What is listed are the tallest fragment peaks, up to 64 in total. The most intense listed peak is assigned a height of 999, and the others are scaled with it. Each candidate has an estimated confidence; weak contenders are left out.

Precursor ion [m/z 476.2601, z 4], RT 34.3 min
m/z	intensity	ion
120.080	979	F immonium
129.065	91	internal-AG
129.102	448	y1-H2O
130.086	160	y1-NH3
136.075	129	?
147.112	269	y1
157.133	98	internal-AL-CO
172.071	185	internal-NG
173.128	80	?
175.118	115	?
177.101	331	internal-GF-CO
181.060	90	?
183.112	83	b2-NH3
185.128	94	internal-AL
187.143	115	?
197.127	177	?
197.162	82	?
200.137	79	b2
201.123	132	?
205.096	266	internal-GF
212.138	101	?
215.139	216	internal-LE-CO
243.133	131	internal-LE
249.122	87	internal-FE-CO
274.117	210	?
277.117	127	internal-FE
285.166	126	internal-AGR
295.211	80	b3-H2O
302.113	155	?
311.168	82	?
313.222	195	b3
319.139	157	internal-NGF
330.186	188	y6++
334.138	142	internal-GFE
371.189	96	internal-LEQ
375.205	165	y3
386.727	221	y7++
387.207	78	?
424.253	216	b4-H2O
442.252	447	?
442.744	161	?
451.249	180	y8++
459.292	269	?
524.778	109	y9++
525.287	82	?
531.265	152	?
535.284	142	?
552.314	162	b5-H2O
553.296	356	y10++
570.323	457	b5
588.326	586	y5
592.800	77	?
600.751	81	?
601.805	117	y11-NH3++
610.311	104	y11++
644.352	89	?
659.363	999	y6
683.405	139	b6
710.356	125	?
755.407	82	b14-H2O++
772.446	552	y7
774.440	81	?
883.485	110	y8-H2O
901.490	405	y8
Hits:
1. KALEQLNGFELAGRPMK 99%
Mods: none | Chemical formula: C84H140N24O24S | Calculated monoisotopic mass: 1901.0193 Da | Matched intensity: 75% | Bonds covered: 12 of 16 | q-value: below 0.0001 | Source protein: RNA-binding protein 39 (RBM39, Q14498) | Residues: 306-322 | Organism: Homo sapiens

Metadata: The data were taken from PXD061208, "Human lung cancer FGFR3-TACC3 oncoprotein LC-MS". Taxon: Homo sapiens. The sample: strain: A549; material: cell lysate immunoprecipitate; genotype: FGFR3 overexpression; extract: anti-FLAG immunoprecipitation. Digestion of the proteins employed trypsin. The measurements used Orbitrap Exploris 480 as the mass spectrometer and HCD for fragmentation.